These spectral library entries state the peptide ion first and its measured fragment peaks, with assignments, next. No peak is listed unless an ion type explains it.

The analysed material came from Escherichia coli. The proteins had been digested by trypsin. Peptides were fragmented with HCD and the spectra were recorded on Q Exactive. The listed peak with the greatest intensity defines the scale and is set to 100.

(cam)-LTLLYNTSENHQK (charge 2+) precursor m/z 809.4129
129.102 (26) = y1-H2O
136.075 (7) = imm Y
143.118 (100) = a1
147.112 (4) = y1
215.139 (5) = int(TL)
244.165 (12) = a2
252.109 (4) = int(NH)
254.149 (84) = b2-H2O
257.160 (4) = y2-H2O
258.144 (8) = y2-NH3
266.124 (5) = int(HQ)
272.160 (27) = b2
275.171 (4) = y2
367.233 (56) = b3-H2O
385.243 (15) = b3
412.230 (14) = y3
498.328 (9) = b4
509.244 (4) = y4-NH3
526.271 (9) = y4
655.307 (4) = y5
742.349 (8) = y6
843.394 (8) = y7
940.410 (8) = y8-NH3
957.438 (15) = y8
1103.475 (9) = y9-NH3
1120.499 (30) = y9
1216.561 (6) = y10-NH3
1233.584 (17) = y10
1329.645 (5) = y11-NH3
1346.668 (13) = y11
1447.709 (4) = y12
Match probability: 85%